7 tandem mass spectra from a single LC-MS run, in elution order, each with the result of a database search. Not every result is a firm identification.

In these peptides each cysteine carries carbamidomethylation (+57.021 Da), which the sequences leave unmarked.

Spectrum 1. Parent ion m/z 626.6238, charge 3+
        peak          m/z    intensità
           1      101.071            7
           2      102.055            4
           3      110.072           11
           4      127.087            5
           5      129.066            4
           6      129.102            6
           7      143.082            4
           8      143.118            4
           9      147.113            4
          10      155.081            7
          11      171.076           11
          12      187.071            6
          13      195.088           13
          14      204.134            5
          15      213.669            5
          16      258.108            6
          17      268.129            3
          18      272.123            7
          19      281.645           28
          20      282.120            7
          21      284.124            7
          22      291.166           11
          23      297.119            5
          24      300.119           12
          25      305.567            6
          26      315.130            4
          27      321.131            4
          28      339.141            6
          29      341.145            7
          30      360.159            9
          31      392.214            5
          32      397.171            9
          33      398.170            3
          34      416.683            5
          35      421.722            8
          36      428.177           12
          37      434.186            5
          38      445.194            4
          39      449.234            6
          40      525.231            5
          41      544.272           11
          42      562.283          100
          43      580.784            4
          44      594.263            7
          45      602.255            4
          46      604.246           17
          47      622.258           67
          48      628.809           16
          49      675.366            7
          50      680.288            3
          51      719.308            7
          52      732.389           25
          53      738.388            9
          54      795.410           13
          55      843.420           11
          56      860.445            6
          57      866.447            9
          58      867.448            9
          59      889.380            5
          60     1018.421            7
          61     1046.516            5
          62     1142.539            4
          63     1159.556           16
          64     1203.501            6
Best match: GHSGP[Oxidation]P[Oxidation]GPP[Oxidation]GEQGLP[Oxidation]GTSGK
Est. probability: 75%
Measured neutral mass: 1876.850 Da
Explained peaks:
101.07	Imm-Q
102.06	Imm-E
110.07	Imm-H
127.09	int. GP-CO
129.10	y(1)-H2O
143.08	int. GP[Oxidation]-CO
147.11	y(1)
155.08	int. GP
171.08	int. GP[Oxidation]
187.07	int. GE
195.09	b(2)
204.13	y(2)
258.11	int. EQ
268.13	int. P[Oxidation]GP
272.12	int. P[Oxidation]GT
281.65	y(6)++
282.12	b(3)
284.12	int. GP[Oxidation]P[Oxidation]
291.17	y(3)
297.12	int. GEQ-H2O
300.12	int. P[Oxidation]GE
315.13	int. GEQ
321.13	b(4)-H2O
339.14	b(4)
341.15	int. GP[Oxidation]P[Oxidation]G
360.16	b(8)++
392.21	y(4)
397.17	int. PP[Oxidation]GE
398.17	int. PP[Oxidation]GE iso1
416.68	b(9)++
421.72	y(9)-H2O++
428.18	int. P[Oxidation]GEQ
445.19	b(10)++
449.23	y(5)
525.23	int. PP[Oxidation]GEQ
544.27	y(6)-H2O
562.28	y(6)
594.26	a(7)
602.26	b(13)++
604.25	b(7)-H2O
622.26	b(7)
628.81	y(13)++
675.37	y(7)
719.31	b(8)
732.39	y(8)
843.42	y(9)-NH3
860.45	y(9)
889.38	b(10)
1018.42	b(11)
1046.52	y(11)
1142.54	y(12)-NH3
1159.56	y(12)
1203.50	b(13)

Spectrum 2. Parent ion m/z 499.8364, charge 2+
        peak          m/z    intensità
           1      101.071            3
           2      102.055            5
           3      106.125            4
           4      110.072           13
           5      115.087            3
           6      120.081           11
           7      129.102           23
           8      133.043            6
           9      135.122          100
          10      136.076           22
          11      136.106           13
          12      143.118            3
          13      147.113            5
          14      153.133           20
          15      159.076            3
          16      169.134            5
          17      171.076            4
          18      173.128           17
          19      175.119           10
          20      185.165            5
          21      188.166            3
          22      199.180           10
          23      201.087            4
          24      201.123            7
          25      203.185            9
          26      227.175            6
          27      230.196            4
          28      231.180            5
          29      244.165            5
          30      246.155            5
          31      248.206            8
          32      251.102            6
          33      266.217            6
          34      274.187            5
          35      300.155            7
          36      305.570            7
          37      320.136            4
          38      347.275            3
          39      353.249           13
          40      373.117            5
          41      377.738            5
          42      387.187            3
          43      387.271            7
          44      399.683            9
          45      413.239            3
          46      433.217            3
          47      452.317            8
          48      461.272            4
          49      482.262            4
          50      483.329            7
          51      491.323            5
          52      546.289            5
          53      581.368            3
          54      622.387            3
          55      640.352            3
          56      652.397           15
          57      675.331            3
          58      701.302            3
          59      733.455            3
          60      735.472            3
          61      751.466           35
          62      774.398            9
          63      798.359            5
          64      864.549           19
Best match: K[Label:13C(6)]LVAEVSLK[Label:13C(6)]
Est. probability: 99%
PTMs: a heavy SILAC label on K1 and a heavy SILAC label on K9
Cleavages seen: 7 of 8
Measured neutral mass: 997.658 Da
Stretches of unproven order: A4-E5
Explained peaks:
102.06	Imm-E
135.12	y(1)-H2O
136.11	y(1)-NH3
153.13	y(1)
230.20	b(2)-H2O
231.18	b(2)-NH3
248.21	b(2)
266.22	y(2)
300.16	int. VAE
347.28	b(3)
353.25	y(3)
387.19	int. AEVS
413.24	int. LVAE
452.32	y(4)
491.32	prec-NH3++
652.40	y(6)
733.46	b(7)
751.47	y(7)
864.55	y(8)

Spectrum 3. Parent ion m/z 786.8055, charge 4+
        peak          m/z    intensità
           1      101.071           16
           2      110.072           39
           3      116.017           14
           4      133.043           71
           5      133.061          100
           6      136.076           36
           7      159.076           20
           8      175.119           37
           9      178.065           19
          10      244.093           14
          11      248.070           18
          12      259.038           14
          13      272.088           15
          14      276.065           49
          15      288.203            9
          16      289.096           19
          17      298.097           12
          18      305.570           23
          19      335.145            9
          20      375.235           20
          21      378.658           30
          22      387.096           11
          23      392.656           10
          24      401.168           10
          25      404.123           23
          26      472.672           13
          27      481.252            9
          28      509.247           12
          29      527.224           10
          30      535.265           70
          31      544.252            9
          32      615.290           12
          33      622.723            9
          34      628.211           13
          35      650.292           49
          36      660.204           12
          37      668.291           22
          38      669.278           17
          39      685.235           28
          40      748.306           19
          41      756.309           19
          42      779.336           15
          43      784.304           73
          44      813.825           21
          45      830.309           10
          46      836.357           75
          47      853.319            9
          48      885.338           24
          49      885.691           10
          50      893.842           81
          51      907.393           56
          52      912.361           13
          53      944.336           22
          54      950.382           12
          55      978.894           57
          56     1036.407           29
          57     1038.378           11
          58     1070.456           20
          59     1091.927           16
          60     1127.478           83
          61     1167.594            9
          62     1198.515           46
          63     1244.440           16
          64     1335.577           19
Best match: DCSQHGVCQDGLCMCHAGYAGEDCSIR with an M+1 precursor
Est. probability: 99%
PTMs: only the fixed ones
Cleavages seen: 23 of 26
Measured neutral mass: 3143.193 Da (M+1 peak)
Stretches of unproven order: D1-C2, S3-H5
Explained peaks:
101.07	Imm-Q
110.07	Imm-H
133.04	Imm-C(cam)
136.08	Imm-Y
175.12	y(1)
244.09	int. QD
248.07	a(2)
276.07	b(2)
288.20	y(2)
289.10	int. CQ
298.10	int. CH
375.24	y(3)
392.66	b(7)++
404.12	int. CQD
472.67	b(8)++
527.22	y(9)-NH3++
535.27	y(4)
622.72	b(11)++
628.21	b(5)
650.29	y(5)
668.29	y(12)++
685.24	b(6)
748.31	y(13)++
756.31	a(7)
779.34	y(6)
784.30	b(7)
813.83	y(14)++
836.36	y(7)
893.84	y(15)++
907.39	y(8)
944.34	b(8)
950.38	y(16)++
978.89	y(17)++
1036.41	y(18)++
1070.46	y(9)
1091.93	y(19)-NH3++
1127.48	y(10)
1198.52	y(11)
1244.44	b(11)
1335.58	y(12)

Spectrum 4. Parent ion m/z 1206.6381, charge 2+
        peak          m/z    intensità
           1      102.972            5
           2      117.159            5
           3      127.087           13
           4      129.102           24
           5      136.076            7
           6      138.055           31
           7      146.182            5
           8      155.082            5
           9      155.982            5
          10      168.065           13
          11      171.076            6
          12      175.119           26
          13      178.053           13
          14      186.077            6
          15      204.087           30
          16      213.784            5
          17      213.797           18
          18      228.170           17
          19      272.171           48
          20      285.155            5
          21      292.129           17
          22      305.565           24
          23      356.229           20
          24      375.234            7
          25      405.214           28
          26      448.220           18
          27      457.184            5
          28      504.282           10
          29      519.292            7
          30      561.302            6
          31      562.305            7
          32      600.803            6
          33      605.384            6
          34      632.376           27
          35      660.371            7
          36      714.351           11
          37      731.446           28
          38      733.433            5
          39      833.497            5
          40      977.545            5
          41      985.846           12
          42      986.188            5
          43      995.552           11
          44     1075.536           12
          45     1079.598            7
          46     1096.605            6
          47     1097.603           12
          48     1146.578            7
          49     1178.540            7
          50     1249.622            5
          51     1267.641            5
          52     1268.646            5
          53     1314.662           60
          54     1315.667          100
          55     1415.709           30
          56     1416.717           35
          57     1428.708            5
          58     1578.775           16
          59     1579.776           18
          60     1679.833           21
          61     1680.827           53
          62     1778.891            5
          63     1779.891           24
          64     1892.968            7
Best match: VKQYLVTYTPAAGGETQEVTVR with an M+2 precursor
Est. probability: 99%
PTMs: none
Cleavages seen: 11 of 21
Measured neutral mass: 2411.262 Da (M+2 peak)
Stretches of unproven order: V1-K2, T7-Y8, P10-A11, G13-V19, T20-V21
Explained peaks:
136.08	Imm-Y
175.12	y(1)
228.17	b(2)
356.23	b(3)
375.23	y(3)
405.21	int. QYL
504.28	int. QYLV
519.29	b(4)
632.38	b(5)
731.45	b(6)
977.55	b(8)-H2O
995.55	b(8)
1075.54	y(10)
1096.61	b(9)
1097.60	b(9) iso1
1146.58	y(11)
1314.66	y(13)
1315.67	y(13) iso1
1415.71	y(14)
1416.72	y(14) iso1
1778.89	y(17)
1779.89	y(17) iso1

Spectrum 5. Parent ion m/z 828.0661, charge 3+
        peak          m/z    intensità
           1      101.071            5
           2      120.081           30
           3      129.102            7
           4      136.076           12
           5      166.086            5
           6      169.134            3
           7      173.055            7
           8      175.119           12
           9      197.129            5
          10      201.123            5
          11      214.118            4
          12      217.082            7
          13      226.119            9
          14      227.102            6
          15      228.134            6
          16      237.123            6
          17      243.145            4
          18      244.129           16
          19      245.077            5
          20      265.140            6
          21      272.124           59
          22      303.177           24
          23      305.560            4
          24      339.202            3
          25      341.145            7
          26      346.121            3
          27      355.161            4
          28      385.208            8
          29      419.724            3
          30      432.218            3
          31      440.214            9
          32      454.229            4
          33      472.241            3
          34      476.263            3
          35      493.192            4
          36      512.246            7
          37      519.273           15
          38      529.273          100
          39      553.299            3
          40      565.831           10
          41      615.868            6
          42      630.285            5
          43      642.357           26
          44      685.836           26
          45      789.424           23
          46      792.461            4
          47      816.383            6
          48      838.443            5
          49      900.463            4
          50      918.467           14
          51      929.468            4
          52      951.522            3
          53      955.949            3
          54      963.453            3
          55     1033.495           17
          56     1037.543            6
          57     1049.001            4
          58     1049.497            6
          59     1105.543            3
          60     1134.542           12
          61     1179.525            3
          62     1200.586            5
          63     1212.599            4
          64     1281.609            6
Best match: DGVISVNKDSGQFTDEFLPEQR with an M+1 precursor
Est. probability: 90%
PTMs: none
Cleavages seen: 15 of 21
Measured neutral mass: 2481.176 Da (M+1 peak)
Stretches of unproven order: D1-G2, N7-Q12
Explained peaks:
101.07	Imm-Q
120.08	Imm-F
173.06	b(2)
175.12	y(1)
201.12	int. IS
214.12	int. VN
217.08	int. TD
227.10	int. PE
243.15	int. NK
244.13	a(3)
245.08	int. DE
265.14	y(4)++
272.12	b(3)
303.18	y(2)
346.12	int. TDE
355.16	int. PEQ
385.21	b(4)
432.22	y(3)
454.23	b(5)-H2O
472.24	b(5)
493.19	int. FTDE
512.25	y(4)-NH3
529.27	y(4)
553.30	b(6)-H2O
642.36	y(5)
789.42	y(6)
900.46	y(7)-H2O
918.47	y(7)
955.95	y(16)++
1033.50	y(8)
1049.00	y(18)++
1049.50	y(18)++ iso1
1105.54	y(19)++
1134.54	y(9)
1200.59	b(12)
1281.61	y(10)

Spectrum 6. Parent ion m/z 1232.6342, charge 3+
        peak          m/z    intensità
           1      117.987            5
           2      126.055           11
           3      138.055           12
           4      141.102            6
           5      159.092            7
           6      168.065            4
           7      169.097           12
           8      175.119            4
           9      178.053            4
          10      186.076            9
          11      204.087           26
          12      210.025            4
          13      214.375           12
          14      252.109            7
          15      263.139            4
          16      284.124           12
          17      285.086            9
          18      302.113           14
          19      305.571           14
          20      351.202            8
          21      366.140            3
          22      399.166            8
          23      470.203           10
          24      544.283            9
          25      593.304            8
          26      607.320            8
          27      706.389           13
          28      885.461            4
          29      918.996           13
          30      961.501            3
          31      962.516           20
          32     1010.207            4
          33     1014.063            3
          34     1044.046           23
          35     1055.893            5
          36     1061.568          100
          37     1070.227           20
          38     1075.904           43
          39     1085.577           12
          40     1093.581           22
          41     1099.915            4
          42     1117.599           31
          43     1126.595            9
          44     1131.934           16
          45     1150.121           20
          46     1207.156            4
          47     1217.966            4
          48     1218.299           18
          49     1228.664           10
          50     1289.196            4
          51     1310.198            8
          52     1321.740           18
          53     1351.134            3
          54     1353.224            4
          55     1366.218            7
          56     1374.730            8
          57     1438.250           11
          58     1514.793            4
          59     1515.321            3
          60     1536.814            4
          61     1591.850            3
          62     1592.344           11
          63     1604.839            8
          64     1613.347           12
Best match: WDPAPGPVQ[Deamidated]QYRIVYSPVAGTRPSESIVVPGNTR with an M+1 precursor
Est. probability: 45%
Other candidates: WDPAPGPVQQ[Deamidated]YRIVYSPVAGTRPSESIVVPGNTR with an M+1 precursor (prob. 45%)
Measured neutral mass: 3694.881 Da (M+1 peak)
Explained peaks, taking the likeliest candidate:
159.09	Imm-W
175.12	y(1)
284.12	int. DPA
302.11	b(2)
351.20	int. PGPV
399.17	b(3)
470.20	b(4)
544.28	y(5)
706.39	y(13)++
919.00	y(18)++
962.52	y(19)++
1044.05	y(20)++
1093.58	y(21)++
1131.93	y(32)+++
1150.12	y(22)++
1438.25	y(26)++
1604.84	y(30)-NH3++
1613.35	y(30)++

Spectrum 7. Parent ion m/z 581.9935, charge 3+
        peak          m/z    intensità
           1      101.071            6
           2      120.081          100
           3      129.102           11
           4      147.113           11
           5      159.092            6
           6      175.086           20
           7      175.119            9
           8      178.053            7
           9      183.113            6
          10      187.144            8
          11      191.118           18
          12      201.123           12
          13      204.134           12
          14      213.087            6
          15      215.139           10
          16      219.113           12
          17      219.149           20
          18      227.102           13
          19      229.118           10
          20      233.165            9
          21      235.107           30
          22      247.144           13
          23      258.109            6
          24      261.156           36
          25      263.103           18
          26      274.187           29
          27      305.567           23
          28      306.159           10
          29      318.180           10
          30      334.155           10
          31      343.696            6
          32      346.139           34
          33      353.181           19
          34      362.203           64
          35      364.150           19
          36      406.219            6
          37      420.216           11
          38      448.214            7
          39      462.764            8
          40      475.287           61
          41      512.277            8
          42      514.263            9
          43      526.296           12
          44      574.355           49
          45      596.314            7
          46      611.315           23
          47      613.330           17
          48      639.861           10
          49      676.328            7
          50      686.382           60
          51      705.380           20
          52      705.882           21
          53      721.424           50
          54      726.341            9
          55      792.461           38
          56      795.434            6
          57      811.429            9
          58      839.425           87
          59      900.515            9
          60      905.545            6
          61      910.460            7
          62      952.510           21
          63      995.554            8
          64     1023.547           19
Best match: LDERVPQ[Deamidated]IAFVITGGK
Est. probability: 98%
PTMs: deamidation on Q7
Cleavages seen: 12 of 15
Measured neutral mass: 1742.959 Da
Stretches of unproven order: L1-D2, E3-R4, P6-Q7
Explained peaks:
120.08	Imm-F
129.10	y(1)-H2O
147.11	y(1)
187.14	int. IT-CO
191.12	int. AF-CO
201.12	a(2)
204.13	y(2)
215.14	int. IT
219.11	int. AF
219.15	int. FV-CO
227.10	int. PQ[Deamidated]
229.12	b(2)
247.14	int. FV
261.16	y(3)
318.18	int. AFV
362.20	y(4)
420.22	b(7)++
475.29	y(5)
512.28	b(9)++
514.26	b(4)
574.36	y(6)
613.33	b(5)
721.42	y(7)
792.46	y(8)
811.43	a(7)
839.43	b(7)
905.55	y(9)
952.51	b(8)
995.55	a(9)
1023.55	b(9)

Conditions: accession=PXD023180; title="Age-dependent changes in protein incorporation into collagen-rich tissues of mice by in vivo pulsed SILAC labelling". Organism(s): Mus musculus. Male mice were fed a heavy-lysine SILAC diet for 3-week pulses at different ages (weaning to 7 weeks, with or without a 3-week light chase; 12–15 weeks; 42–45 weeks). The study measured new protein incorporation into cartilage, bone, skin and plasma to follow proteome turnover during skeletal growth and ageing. Sample conditions: treatment: pulsed SILAC heavy lysine diet. Digestion was done with trypsin. Dissociation method: HCD.